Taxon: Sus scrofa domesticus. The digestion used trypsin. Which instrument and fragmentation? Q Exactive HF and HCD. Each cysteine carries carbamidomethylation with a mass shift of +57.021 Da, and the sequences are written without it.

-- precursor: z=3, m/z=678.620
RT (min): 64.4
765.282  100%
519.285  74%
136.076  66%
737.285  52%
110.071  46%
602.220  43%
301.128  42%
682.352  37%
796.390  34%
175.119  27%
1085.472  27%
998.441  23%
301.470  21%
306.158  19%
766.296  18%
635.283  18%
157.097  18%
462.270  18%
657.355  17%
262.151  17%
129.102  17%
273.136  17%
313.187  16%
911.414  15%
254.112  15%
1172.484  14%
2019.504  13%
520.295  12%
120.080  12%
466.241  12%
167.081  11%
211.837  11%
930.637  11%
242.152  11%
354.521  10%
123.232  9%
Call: HYEDGYPSSSDNYGSLSR
Certainty: almost certain
Mods: none
Elemental formula: C86H120N24O34
Calculated mass: 2032.8399 Da
Intensity explained: 71%
Bonds covered: 12 of 17
Observed mass: 2032.838 Da
Ion assignments:
y1 175.119
y2 262.151
y4 462.270
y5 519.285
y6 682.352
y7 796.390
y8 911.414
y9 998.441
y10 1085.472
y12^2 635.283
b2 301.128
b5 602.220
b6 765.282
a2 273.136
a6 737.285
H immonium 110.071
Y immonium 136.076